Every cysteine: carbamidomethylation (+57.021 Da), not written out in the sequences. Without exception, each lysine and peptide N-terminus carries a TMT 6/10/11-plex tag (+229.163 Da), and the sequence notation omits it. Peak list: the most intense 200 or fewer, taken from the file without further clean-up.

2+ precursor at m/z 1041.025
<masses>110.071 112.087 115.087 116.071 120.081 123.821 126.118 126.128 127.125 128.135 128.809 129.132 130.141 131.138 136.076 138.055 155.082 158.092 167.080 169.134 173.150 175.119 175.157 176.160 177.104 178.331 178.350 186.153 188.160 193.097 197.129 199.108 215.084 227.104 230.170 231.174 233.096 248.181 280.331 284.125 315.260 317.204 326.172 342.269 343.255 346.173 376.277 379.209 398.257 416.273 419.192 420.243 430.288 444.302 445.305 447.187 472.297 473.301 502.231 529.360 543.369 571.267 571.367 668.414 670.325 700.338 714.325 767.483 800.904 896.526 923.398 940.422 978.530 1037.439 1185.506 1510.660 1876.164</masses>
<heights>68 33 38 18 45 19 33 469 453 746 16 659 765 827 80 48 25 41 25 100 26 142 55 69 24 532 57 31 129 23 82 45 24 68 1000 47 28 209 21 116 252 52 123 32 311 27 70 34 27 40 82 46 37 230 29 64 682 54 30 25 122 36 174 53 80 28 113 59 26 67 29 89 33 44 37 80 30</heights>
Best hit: LEVPVEMNPEGYMTSR
Probability: 0.90
PTMs: only the fixed ones | Formula: C87[13C]4H146N21[15N]O29S2 | Monoisotopic mass: 2080.0172 Da | Share of listed intensity explained: 79% | Bonds covered: 9 of 15 | Protein: Basal cell adhesion molecule (BCAM, P50895) | Species: Homo sapiens | Precursor neutral mass: 2080.035 Da | Order not shown by the fragments: M7-N8, P9-E10, G11-S15
Fragment assignments: 175.119 y1 | 714.325 y6 | 940.422 y8 | 1185.506 y10 | 1510.660 y13 | 343.255 b1 | 472.297 b2 | 571.367 b3 | 668.414 b4 | 767.483 b5 | 896.526 b6 | 158.092 y1-NH3 | 346.173 y3-NH3 | 923.398 y8-NH3 | 1037.439 y9-NH3 | 315.260 a1 | 444.302 a2 | 543.369 a3 | 169.134 int(VP-CO) | 197.129 int(VP) | 199.108 int(PE-CO) | 215.084 int(MT-H2O) | 227.104 int(PE) | 233.096 int(MT) | 284.125 int(PEG) | 326.172 int(EVP) | 447.187 int(PEGY) | 112.087 immonium R-NH3 | 136.076 immonium Y | 230.170 tag ion | 126.118 reporter | 126.128 reporter | 127.125 reporter | 128.135 reporter | 129.132 reporter | 130.141 reporter | 131.138 reporter | 231.174 tag ion M+1 | 445.305 a2 M+1 | 473.301 b2 M+1

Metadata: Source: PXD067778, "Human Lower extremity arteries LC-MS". The analysed material came from Homo sapiens. The digestion used trypsin. Recorded with HCD fragmentation (instrument: TripleTOF 5600).